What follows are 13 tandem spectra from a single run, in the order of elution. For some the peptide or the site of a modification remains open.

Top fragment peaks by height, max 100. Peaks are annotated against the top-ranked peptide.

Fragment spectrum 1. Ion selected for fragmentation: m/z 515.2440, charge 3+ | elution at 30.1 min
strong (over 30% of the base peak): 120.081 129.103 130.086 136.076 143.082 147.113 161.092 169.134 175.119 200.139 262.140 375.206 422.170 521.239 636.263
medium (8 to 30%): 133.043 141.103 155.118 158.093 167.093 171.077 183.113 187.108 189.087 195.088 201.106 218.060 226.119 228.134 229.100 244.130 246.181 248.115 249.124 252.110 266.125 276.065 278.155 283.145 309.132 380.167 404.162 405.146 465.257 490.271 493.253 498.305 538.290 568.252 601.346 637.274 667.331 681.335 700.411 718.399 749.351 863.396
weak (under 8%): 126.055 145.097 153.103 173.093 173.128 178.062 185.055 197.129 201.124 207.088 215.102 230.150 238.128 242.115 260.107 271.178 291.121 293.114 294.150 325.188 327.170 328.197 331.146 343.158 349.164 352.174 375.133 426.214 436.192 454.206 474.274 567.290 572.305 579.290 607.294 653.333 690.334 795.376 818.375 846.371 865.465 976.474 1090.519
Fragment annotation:
  129.103 y1-H2O
  130.086 y1-NH3
  133.043 imm(C(cam))
  147.113 y1
  161.092 a2
  171.077 b2-H2O
  189.087 b2
  242.115 b3-H2O
  244.130 y2-H2O
  262.140 y2
  266.125 int(AGH)
  309.132 int(GHN)
  375.133 int(DVC[Carbamidomethyl])
  380.167 int(AGHN)
  404.162 y3-H2O
  405.146 y3-NH3
  422.170 y3
  436.192 b5-H2O
  454.206 b5
  521.239 y4
  568.252 b6
  636.263 y5
  653.333 a7
  681.335 b7
  749.351 y6
  795.376 b8
  846.371 y7-NH3
  863.396 y7
  976.474 y8
  1090.519 y9
ID: STAGHNLNLDVC[Carbamidomethyl]DK, near certain
Chemical formula: C62H102N20O24S | Bond coverage: 10 of 13 | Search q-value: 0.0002 | Observed mass: 1542.710 Da | Order not fixed by the main ion series: S1-T2, A3-H5

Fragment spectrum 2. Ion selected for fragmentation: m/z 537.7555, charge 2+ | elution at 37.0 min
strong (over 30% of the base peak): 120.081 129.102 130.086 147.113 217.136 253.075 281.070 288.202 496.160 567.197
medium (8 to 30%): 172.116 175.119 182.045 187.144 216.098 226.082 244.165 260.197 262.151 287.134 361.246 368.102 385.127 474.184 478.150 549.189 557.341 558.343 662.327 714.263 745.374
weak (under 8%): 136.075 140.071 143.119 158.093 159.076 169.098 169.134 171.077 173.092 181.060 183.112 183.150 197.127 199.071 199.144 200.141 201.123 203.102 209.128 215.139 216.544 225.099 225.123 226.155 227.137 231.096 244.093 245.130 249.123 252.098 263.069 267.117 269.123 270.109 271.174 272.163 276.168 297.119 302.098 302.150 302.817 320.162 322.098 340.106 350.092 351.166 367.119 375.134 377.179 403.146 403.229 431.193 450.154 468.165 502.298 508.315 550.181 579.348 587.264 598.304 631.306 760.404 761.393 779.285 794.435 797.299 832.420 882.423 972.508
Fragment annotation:
  120.081 imm(F)
  129.102 y1-H2O
  130.086 y1-NH3
  147.113 y1
  187.144 int(TL-CO)
  197.127 int(TL-H2O)
  215.139 int(TL)
  216.098 int(SQ)
  225.099 int(HS)
  249.123 int(FT)
  253.075 a2
  260.197 y2
  269.123 int(SQA-H2O)
  281.070 b2
  287.134 int(SQA)
  302.150 int(AFT-H2O)
  320.162 int(AFT)
  340.106 a3
  350.092 b3-H2O
  361.246 y3
  368.102 b3
  468.165 a4
  478.150 b4-H2O
  496.160 b4
  508.315 y4
  549.189 b5-H2O
  567.197 b5
  579.348 y5
  714.263 b6
  794.435 y7
  797.299 b7-H2O
ID: C[Pyro-carbamidomethyl]HSQAFTLK, likely
Observed mass: 1073.496 Da

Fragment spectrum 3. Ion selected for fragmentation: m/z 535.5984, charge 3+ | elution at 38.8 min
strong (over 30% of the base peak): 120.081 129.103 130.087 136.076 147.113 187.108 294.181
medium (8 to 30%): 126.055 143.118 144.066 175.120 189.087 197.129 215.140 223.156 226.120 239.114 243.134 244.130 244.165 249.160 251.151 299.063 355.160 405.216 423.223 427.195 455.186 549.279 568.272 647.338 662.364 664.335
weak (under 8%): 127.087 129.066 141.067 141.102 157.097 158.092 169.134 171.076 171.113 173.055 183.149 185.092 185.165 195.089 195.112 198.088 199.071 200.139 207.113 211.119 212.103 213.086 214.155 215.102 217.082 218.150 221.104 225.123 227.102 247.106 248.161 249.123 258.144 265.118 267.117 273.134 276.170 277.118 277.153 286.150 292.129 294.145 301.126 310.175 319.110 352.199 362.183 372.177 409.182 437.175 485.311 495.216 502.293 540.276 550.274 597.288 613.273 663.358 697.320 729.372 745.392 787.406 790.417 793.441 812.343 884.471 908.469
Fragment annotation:
  120.081 imm(F)
  129.103 y1-H2O
  130.087 y1-NH3
  147.113 y1
  189.087 a2
  199.071 b2-H2O
  217.082 b2
  276.170 y2-H2O
  277.153 y2-NH3
  294.181 y2
  352.199 int(THL)
  372.177 int(ELE)
  405.216 y3-H2O
  423.223 y3
  427.195 a4
  437.175 b4-H2O
  455.186 b4
  495.216 int(HLEN[Deamidated])
  540.276 a5
  568.272 b5
  647.338 y5-H2O
  697.320 b6
  793.441 y6
  812.343 b7
  908.469 y7
ID: DTTHLEN[Deamidated]KELEFK, near certain
Chemical formula: C70H109N17O26 | Bond coverage: 8 of 12 | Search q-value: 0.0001 | Observed mass: 1603.773 Da | Order not fixed by the main ion series: D1-T2, T3-H4, K8-L10

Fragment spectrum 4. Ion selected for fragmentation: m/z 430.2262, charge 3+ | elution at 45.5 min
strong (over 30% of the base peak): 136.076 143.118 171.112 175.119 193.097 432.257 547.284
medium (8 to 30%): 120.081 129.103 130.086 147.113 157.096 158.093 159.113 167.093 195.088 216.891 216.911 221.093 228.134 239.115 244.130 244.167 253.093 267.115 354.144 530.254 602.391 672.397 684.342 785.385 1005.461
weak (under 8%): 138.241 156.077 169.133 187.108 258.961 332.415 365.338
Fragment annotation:
  136.076 imm(Y)
  143.118 a2
  158.093 y1-NH3
  171.112 b2
  175.119 y1
  193.097 int(GY-CO)
  221.093 int(GY)
  228.134 int(GLG)
  239.115 int(TH)
  253.093 int(HN[Deamidated])
  354.144 int(THN[Deamidated])
  432.257 y4
  530.254 y5-NH3
  547.284 y5
  684.342 y6
  785.385 y7
ID: LGLGYTHN[Deamidated]GLSR, near certain
Chemical formula: C56H89N17O18 | Bond coverage: 6 of 11 | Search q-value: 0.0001 | Observed mass: 1287.657 Da | Order not fixed by the main ion series: L1-G2, L3-Y5, G9-S11

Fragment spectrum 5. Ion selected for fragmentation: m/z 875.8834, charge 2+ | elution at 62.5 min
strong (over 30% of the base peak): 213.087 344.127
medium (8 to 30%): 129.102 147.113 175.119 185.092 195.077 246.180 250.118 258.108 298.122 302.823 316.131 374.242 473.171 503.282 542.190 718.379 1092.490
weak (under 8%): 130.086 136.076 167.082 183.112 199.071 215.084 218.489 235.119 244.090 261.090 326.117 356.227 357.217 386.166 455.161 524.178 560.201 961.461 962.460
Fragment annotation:
  129.102 y1-H2O
  130.086 y1-NH3
  147.113 y1
  185.092 a2
  195.077 b2-H2O
  213.087 b2
  244.090 int(NE)
  246.180 y2
  258.108 int(QE)
  261.090 int(ME)
  316.131 a3
  326.117 b3-H2O
  344.127 b3
  356.227 y3-H2O
  357.217 y3-NH3
  374.242 y3
  386.166 int(QEQ)
  455.161 b4-H2O
  473.171 b4
  503.282 y4
  542.190 b5-H2O
  560.201 b5
  718.379 y6
  961.461 y8
  962.460 y8 iso1
  1092.490 y9
ID: [Delta:H(2)C(2)]-EGMESVMNESQEQVK, very likely
Bond coverage: 11 of 14 | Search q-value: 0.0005 | Observed mass: 1749.752 Da | Order not fixed by the main ion series: E1-G2, N8-E9, S10-Q11

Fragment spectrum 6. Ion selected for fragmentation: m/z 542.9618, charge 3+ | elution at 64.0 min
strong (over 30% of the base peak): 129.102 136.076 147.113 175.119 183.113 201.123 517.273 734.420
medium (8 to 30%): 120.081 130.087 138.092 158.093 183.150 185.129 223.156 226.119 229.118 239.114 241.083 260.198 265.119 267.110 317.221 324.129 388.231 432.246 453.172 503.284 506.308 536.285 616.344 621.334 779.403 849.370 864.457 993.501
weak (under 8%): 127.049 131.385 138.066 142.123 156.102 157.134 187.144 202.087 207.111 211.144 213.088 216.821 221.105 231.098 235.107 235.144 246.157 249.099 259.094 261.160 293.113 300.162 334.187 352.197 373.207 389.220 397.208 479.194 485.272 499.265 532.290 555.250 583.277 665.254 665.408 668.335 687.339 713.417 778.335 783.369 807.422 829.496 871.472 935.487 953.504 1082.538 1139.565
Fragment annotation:
  129.102 y1-H2O
  130.087 y1-NH3
  147.113 y1
  201.123 a2
  229.118 b2
  260.198 y2
  317.221 y3
  432.246 y4
  503.284 y5
  713.417 y7
  783.369 b7-H2O
  993.501 b9-H2O
ID: EVEETGRLPLAN[Deamidated]GLK, near certain
Chemical formula: C70H119N19O25 | Bond coverage: 7 of 14 | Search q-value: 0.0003 | Observed mass: 1625.864 Da | Order not fixed by the main ion series: E1-V2, E3-L8, P9-L10

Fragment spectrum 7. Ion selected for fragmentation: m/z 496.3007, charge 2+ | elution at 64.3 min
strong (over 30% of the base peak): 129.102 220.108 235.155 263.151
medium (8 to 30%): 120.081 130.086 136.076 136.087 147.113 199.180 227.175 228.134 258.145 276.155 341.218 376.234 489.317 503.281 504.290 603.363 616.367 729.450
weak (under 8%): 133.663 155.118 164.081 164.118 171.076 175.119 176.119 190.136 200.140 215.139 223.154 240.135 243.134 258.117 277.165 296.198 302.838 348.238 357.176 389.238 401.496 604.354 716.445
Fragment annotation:
  129.102 y1-H2O
  130.086 y1-NH3
  147.113 y1
  199.180 int(II-CO)
  200.140 int(IN-CO)
  215.139 int(LE-CO)
  227.175 int(II)
  228.134 int(IN)
  235.155 a2
  243.134 int(LE)
  258.145 y2-H2O
  263.151 b2
  276.155 y2
  341.218 int(IIN)
  348.238 a3
  357.176 int(NLE)
  376.234 b3
  389.238 y3
  489.317 b4
  503.281 y4
  603.363 b5
  616.367 y5
  716.445 b6
  729.450 y6
ID: [Delta:H(2)C(2)]-VHIINLEK, very likely
Bond coverage: 6 of 7 | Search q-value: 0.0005 | Observed mass: 990.587 Da | Order not fixed by the main ion series: V1-H2

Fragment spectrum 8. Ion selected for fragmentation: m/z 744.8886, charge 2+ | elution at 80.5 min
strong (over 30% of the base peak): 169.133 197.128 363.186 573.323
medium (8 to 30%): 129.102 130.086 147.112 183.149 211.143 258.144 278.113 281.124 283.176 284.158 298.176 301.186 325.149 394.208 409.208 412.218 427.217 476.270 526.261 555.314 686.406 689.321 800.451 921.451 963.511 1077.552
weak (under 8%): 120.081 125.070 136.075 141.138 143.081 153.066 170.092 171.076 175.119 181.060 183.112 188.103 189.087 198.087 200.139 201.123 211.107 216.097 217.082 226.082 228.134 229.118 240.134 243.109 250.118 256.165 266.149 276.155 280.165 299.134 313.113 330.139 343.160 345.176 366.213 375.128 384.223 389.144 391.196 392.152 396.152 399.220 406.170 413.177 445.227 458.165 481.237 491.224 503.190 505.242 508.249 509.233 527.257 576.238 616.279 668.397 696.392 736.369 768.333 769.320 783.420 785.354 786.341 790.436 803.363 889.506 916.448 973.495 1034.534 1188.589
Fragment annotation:
  129.102 y1-H2O
  130.086 y1-NH3
  136.075 imm(Y)
  147.112 y1
  169.133 a2
  183.112 int(LS-H2O)
  183.149 int(LP-CO)
  188.103 int(SQ-CO)
  189.087 int(SE-CO)
  197.128 b2
  198.087 int(SQ-H2O)
  200.139 int(NL-CO)
  201.123 int(LS)
  211.143 int(LP)
  216.097 int(SQ)
  217.082 int(SE)
  228.134 int(NL)
  243.109 int(QN)
  250.118 int(NY-CO)
  256.165 a3
  258.144 y2-H2O
  266.149 b3-H2O
  276.155 y2
  278.113 int(NY)
  280.165 int(PLS-H2O)
  284.158 b3
  298.176 int(PLS)
  330.139 int(SQN)
  345.176 y3-H2O
  363.186 y3
  384.223 a4
  391.196 int(YNL)
  394.208 b4-H2O
  406.170 int(QNY)
  412.218 b4
  427.217 int(PLSE)
  476.270 y4
  505.242 int(NYNL)
  508.249 b5-H2O
  509.233 b5-NH3
  526.261 b5
  555.314 y5-H2O
  573.323 y5
  668.397 y6-H2O
  686.406 y6
  689.321 b6
  736.369 p-NH3++
  783.420 y7-NH3
  785.354 b7-H2O
  786.341 b7-NH3
  800.451 y7
  803.363 b7
  916.448 b8
  963.511 y8
  1077.552 y9
  1188.589 y10-NH3
ID: [Delta:H(2)C(2)]-IGSQNYNLPLSEK, likely
Observed mass: 1487.763 Da

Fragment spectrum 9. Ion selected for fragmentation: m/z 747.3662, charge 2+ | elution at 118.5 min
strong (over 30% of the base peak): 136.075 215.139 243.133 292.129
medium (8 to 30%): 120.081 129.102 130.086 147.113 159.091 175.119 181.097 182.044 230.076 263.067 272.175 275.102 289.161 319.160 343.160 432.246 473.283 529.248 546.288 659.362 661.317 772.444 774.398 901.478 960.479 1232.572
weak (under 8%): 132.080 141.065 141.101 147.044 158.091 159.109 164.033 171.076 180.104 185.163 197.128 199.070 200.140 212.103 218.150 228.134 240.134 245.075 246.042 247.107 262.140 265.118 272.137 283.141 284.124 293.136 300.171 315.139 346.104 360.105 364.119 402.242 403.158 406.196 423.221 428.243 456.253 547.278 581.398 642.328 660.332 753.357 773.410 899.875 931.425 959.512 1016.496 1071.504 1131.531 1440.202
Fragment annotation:
  129.102 y1-H2O
  130.086 y1-NH3
  136.075 imm(Y)
  147.113 y1
  159.091 imm(W)
  200.140 int(NI-CO)
  215.139 a2
  228.134 int(NI)
  230.076 int(N[Deamidated]N)
  243.133 b2
  262.140 y2
  272.175 int(WI-CO)
  292.129 int(YQ)
  300.171 int(WI)
  319.160 y3
  343.160 int(IN[Deamidated]N)
  406.196 b3
  432.246 y4
  546.288 y5
  661.317 y6
  774.398 y7
  931.425 b7-NH3
  960.479 y8
  1071.504 y9-NH3
ID: LEYQWIN[Deamidated]NIGDK, likely; LEYQWINN[Deamidated]IGDK, long shot
Too few site-determining ions to place the modification firmly.
Observed mass: 1492.718 Da

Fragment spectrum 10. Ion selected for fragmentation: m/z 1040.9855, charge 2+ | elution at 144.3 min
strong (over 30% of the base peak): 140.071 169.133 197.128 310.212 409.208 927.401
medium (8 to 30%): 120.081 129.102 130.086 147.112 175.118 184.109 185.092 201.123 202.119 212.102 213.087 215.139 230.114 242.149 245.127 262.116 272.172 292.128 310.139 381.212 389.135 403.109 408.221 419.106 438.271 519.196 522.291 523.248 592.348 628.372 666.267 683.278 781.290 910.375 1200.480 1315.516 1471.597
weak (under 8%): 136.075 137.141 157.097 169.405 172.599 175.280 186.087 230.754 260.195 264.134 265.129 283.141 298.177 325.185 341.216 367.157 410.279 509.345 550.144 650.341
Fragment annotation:
  120.081 imm(F)
  129.102 y1-H2O
  130.086 y1-NH3
  147.112 y1
  157.097 int(GV)
  169.133 int(PV-CO)
  197.128 int(PV)
  202.119 a2
  212.102 b2-H2O
  213.087 b2-NH3
  230.114 b2
  242.149 int(LAG)
  245.127 int(PF)
  262.116 int(NF)
  298.177 int(TPV)
  310.139 b3-NH3
  310.212 int(PVL)
  341.216 int(VLAG)
  408.221 b4-H2O
  409.208 y3
  438.271 int(PVLAG)
  519.196 int(PFC[Carbamidomethyl]N)
  522.291 b5-NH3
  523.248 y4
  592.348 b6-H2O
  650.341 b7-NH3
  666.267 int(PFC[Carbamidomethyl]NF)
  683.278 y5
  781.290 int(PFC[Carbamidomethyl]NFD)
  910.375 y7-NH3
  927.401 y7
  1200.480 y10
  1315.516 y11
  1471.597 y13
ID: QTPVLAGVN[Deamidated]GTDPFC[Carbamidomethyl]NFDK, very likely
Chemical formula: C91H137N23O31S | Bond coverage: 9 of 18 | Observed mass: 2079.956 Da | Order not fixed by the main ion series: Q1-T2, P3-A6, G7-V8, G10-D12, P13-F14, F17-D18

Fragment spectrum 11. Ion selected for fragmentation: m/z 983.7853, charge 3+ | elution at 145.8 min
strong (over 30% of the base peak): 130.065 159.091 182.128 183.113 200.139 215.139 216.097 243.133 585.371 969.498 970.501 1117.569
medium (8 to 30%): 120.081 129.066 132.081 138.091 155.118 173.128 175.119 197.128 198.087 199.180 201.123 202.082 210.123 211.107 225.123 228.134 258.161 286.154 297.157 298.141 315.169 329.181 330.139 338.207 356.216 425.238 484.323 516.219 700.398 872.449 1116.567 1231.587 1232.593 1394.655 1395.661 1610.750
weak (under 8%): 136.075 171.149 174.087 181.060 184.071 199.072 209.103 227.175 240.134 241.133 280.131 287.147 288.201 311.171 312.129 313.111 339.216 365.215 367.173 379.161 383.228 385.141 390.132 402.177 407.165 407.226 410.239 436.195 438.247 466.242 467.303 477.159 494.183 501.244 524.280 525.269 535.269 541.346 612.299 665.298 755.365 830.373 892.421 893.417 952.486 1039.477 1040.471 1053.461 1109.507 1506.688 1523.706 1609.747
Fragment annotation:
  120.081 imm(F)
  136.075 imm(Y)
  175.119 y1
  199.180 a2
  227.175 b2
  338.207 b3-H2O
  356.216 b3
  425.238 b4-H2O
  952.486 y7-H2O
  970.501 y7
  1040.471 y15++
  1506.688 b12
ID: LIESN[Deamidated]PQSYYFYTNEEYEFVEKR, long shot; LIESNPQ[Deamidated]SYYFYTNEEYEFVEKR, long shot
Observed mass: 2948.334 Da

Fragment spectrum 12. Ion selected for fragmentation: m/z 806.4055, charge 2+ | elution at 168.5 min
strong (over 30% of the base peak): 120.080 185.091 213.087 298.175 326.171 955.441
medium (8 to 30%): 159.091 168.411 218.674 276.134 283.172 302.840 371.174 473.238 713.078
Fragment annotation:
  120.080 imm(F)
  185.091 a2
  213.087 b2
  276.134 int(FQ)
  298.175 a3
  326.171 b3
  473.238 b4
  955.441 y8
ID: [Delta:H(2)C(2)]-DAIFALPYFQTDGK, toss-up
Observed mass: 1610.796 Da

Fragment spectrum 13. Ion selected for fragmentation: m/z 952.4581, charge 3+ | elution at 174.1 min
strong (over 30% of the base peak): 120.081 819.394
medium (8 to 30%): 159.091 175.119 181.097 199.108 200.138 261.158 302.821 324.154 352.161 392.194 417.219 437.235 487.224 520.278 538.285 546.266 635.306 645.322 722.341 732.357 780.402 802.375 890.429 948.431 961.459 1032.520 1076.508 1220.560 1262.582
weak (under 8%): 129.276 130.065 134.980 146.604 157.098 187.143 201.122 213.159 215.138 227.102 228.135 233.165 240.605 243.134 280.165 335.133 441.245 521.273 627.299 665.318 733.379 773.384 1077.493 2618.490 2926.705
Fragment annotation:
  120.081 imm(F)
  159.091 imm(W)
  175.119 y1
  187.143 int(LT-CO)
  199.108 int(PE-CO)
  215.138 int(LT)
  227.102 int(PE)
  233.165 a2
  243.134 int(EL)
  261.158 b2
  324.154 int(PPE)
  392.194 b3
  417.219 y4
  437.235 int(PPEL)
  538.285 int(PPELT)
  546.266 y5
  645.322 y6
  732.357 y7
  802.375 y8-NH3
  819.394 y8
  948.431 y9
  1076.508 y10
  1262.582 y11
ID: LFMMFAAPPELTLEWQESSVEGANR as its M+2 isotope, very likely
Chemical formula: C128H193N31O39S2 | Bond coverage: 11 of 24 | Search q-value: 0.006 | Observed mass: 2854.352 Da (M+2 peak) | Order not fixed by the main ion series: L1-F2, M4-E14, G22-N24

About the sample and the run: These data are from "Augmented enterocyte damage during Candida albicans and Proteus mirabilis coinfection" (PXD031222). Species listed for the study: Candida albicans and Proteus mirabilis HI4320. Conditions of this sample: strain: HI4320; medium: KBM cell culture medium; treatment: none (unconditioned medium); time: 5 h. Proteins were proteolysed with trypsin. Acquired on Q Exactive HF.